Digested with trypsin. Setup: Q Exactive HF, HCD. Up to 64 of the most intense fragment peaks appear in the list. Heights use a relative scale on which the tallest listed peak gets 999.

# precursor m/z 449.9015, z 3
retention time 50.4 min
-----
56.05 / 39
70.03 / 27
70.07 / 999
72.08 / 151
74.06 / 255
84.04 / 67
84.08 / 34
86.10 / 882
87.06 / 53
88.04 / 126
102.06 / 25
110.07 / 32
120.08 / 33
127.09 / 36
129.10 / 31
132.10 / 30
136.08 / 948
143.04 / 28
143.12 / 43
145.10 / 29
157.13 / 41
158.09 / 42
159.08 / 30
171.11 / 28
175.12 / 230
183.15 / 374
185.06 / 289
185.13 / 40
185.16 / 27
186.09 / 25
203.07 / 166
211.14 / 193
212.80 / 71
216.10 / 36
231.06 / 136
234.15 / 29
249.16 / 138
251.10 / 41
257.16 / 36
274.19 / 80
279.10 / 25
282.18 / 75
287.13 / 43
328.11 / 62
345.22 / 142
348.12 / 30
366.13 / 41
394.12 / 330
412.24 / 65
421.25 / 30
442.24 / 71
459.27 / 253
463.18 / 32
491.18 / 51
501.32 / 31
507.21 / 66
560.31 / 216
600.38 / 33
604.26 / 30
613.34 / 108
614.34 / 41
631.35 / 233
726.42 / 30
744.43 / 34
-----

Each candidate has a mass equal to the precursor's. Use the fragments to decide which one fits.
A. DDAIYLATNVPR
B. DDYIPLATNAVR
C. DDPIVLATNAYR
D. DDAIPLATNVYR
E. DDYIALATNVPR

Answer: B
Compare the matched b and y ions: 2 for A, 12 for B, 3 for C, 2 for D and 5 for E.

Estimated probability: 0.99
Matched peaks:
* 70.07 = immonium P
* 136.08 = immonium Y
* 86.10 = immonium L/I
* 183.15 = int. IP-CO
* 394.12 = b3
* 74.06 = immonium T
* 459.27 = y4
* 631.35 = y6
* 175.12 = y1
* 560.31 = y5
* 211.14 = int. IP
* 203.07 = a2
* 72.08 = immonium V
* 345.22 = y3
* 231.06 = b2
* 88.04 = a1
* 613.34 = y6-H2O
* 274.19 = y2
* 282.18 = int. PLA
* 442.24 = y4-NH3
* 507.21 = b4
* 412.24 = y8-H2O++
* 87.06 = immonium N
* 143.12 = int. AV-CO
* 287.13 = int. ATN
* 158.09 = y1-NH3
* 366.13 = a3
* 157.13 = int. LA-CO
* 251.10 = int. DY-CO
* 185.13 = int. LA
* 216.10 = int. TN
* 257.16 = y2-NH3
* 744.43 = y7
* 604.26 = b5
* 421.25 = y8++
* 726.42 = y7-H2O
* 171.11 = int. AV
* 186.09 = int. NA
* 279.10 = int. DY